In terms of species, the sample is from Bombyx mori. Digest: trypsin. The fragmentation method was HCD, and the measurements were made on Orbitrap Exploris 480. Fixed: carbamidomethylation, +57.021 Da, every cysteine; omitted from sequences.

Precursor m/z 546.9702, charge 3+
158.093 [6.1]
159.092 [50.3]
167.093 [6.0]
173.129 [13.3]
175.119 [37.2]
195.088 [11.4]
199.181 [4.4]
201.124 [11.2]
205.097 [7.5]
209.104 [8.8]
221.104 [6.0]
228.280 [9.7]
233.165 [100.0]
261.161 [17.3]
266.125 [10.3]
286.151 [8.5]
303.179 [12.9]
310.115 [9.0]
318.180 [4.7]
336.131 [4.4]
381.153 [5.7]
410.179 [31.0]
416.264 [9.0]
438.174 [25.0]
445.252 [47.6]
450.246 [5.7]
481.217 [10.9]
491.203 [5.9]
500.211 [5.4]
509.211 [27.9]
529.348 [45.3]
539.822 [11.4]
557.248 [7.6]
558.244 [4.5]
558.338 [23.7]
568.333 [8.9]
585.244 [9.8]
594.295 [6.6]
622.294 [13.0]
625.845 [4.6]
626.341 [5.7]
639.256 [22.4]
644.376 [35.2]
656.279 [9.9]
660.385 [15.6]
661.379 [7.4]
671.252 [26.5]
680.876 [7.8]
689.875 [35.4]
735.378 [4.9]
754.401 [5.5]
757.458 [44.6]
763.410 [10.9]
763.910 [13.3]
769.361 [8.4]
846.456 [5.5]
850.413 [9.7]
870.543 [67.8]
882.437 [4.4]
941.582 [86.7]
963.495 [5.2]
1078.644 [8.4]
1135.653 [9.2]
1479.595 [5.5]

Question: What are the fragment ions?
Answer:
mz,ion
175.12,y1
303.18,y2
416.26,y3
529.35,y4
644.38,y5
757.46,y6
870.54,y7
941.58,y8
1078.64,y9
539.82,y9 2+
1135.65,y10
568.33,y10 2+
625.85,y11 2+
689.88,y13 2+
763.41,y14 2+
261.16,b2
318.18,b3
769.36,b8
882.44,b9
158.09,y1-NH3
286.15,y2-NH3
680.88,y13-H2O 2+
754.40,y14-H2O 2+
233.17,a2
167.09,GH-CO internal
195.09,GH internal
205.10,FG internal
209.10,HA internal
266.13,GHA internal
310.12,DGH internal
381.15,ADGH internal
626.34,y11 2+ isotope
763.91,y14 2+ isotope

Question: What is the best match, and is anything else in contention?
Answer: LFGADGHALIDLLQR
Confidence: 0.99
Lower-ranked matches: none in contention

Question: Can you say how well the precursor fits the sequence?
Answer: The m/z should be 546.9703 in theory, so the error is -0.1 ppm.

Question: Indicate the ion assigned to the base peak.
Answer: m/z 233.165 represents a2, namely the first 2 residues (LF), charge 1+, minus CO.